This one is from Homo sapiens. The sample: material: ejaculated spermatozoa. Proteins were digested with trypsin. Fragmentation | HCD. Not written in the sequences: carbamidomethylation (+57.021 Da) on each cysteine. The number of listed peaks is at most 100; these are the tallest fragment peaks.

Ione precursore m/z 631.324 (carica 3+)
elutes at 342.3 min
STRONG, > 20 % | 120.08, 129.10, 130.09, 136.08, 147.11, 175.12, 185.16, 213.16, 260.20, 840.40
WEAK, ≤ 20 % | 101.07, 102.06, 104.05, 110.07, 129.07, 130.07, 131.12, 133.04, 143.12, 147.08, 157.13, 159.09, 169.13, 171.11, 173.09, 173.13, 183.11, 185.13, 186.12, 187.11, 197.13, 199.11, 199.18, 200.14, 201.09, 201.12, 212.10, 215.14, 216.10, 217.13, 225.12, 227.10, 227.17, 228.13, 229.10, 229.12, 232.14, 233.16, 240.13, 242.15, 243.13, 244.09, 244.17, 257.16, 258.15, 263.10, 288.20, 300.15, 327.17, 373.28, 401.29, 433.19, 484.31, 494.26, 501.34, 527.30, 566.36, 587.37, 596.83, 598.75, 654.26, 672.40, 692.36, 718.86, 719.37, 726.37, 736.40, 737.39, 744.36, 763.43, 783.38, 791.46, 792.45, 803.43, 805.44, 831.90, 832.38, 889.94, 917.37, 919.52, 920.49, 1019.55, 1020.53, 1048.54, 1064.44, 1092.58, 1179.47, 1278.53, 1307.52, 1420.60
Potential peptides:
1) LVNEEDRSWFDQLLK [very strong, 99%]
PTMs: none
Monoisotopic mass: 1890.9476 Da
Measured neutral mass: 1890.950 Da
Peak assignments: 101.07: immonium Q, 102.06: immonium E, 120.08: immonium F, 129.10: y1-H2O, 130.09: y1-NH3, 147.11: y1, 159.09: immonium W, 185.16: a2, 213.16: b2, 260.20: y2, 373.28: y3, 484.31: y4-NH3, 501.34: y4, 596.83: y9++, 718.86: y11++, 719.37: y11++ 13C, 763.43: y6, 783.38: y12++, 831.90: y13-NH3++, 840.40: y13++, 889.94: y14++